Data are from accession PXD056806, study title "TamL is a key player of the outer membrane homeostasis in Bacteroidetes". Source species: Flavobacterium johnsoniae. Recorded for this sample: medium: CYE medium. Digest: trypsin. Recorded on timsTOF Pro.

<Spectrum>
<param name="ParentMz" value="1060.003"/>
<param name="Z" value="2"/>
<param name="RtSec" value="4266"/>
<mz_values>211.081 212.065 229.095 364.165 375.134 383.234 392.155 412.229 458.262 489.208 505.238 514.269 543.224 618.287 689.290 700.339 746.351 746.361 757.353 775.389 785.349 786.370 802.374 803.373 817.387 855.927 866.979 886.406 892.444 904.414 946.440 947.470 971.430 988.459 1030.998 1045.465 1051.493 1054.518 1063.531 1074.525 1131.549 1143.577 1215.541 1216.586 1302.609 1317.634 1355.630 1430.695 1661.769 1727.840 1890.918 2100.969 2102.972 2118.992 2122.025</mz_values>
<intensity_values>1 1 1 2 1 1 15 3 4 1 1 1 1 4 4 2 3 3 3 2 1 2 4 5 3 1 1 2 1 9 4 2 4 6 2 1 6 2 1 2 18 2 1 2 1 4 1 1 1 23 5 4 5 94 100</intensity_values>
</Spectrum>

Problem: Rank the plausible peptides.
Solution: NNYPAELWGGISAQC(cam)PVDK (0.99)

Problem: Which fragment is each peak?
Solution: b(2)-H2O (211.081), b(2)-NH3 (212.065), b(2) (229.095), a(3) (364.165), b(3)-NH3 (375.134), b(3) (392.155), y(4) (458.262), b(4) (489.208), b(5)-NH3 (543.224), y(5) (618.287), b(6) (689.290), y(6) (746.351), b(7)-NH3 (785.349), b(7) (802.374), y(7) (817.387), y(16)-NH3²⁺ (855.927), y(8)-H2O (886.406), y(8) (904.414), b(8)-NH3 (971.430), b(8) (988.459), b(9) (1045.465), p-NH3²⁺ (1051.493), y(10) (1074.525), y(11) (1131.549), b(12) (1302.609), y(12) (1317.634), b(13)-H2O (1355.630), y(13) (1430.695), b(15) (1661.769), y(16) (1727.840), y(17) (1890.918), p (2118.992)

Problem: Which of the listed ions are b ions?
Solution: b2, b3, b4, b6, b7, b8, b9, b12 and b15.